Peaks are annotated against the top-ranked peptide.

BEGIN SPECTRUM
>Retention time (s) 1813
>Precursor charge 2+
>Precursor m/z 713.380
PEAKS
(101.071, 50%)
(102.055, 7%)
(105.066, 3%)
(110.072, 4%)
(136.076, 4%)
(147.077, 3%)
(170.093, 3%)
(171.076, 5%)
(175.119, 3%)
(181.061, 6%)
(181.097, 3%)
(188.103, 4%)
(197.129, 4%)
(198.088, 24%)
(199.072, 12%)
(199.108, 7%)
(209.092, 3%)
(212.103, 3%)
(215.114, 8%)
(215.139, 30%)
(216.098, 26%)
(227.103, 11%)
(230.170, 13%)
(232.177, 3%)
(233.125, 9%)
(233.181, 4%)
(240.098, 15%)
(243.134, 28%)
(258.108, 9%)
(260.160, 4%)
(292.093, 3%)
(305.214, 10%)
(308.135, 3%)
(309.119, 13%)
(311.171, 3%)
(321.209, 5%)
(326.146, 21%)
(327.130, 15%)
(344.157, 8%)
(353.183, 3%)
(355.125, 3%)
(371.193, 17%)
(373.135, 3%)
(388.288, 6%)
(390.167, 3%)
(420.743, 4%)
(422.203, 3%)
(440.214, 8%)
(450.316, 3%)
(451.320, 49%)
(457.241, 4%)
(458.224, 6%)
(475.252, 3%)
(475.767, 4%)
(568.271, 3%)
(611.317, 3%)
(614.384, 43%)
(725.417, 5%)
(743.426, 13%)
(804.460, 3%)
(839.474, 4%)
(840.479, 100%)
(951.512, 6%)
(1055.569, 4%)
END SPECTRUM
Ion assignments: 451.32 y1, 614.38 y2, 743.43 y3, 840.48 y4, 420.74 y4^2+, 1055.57 y6, 243.13 b2, 371.19 b3, 458.22 b4, 725.42 y3-18, 951.51 y5-17, 475.77 y5-18^2+, 353.18 b3-18, 440.21 b4-18, 568.27 b5-18, 215.14 a2, 188.10 internal-QS-28, 198.09 internal-QS-18, 199.11 internal-PE-28, 209.09 internal-PE-18, 216.10 internal-QS, 227.10 internal-PE, 240.10 internal-EQ-18, 258.11 internal-EQ, 326.15 internal-QSQ-18, 344.16 internal-QSQ, 390.17 internal-PEY, 101.07 imm Q, 102.06 imm E, 136.08 imm Y, 305.21 whole tag
Candidate peptides: {"LEQSQPEYK[TMTpro]": "99%"}
Mods: a TMTpro tag on K9 | Chemical formula: C57[13C]7H101N13[15N]2O21 | Calculated monoisotopic mass: 1424.7472 Da | Share of listed intensity explained: 76% | Backbone bonds with an ion: 7 of 8 | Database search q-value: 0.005 | Source protein: Cerebellar degeneration-related protein 2-like (CDR2L, Q86X02) | Species: Homo sapiens | Stretches of unproven order: L1-E2

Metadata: The sample originates from Homo sapiens. Peptides were produced with trypsin as the protease. Spectra were acquired by HCD fragmentation; the instrument was Q Exactive.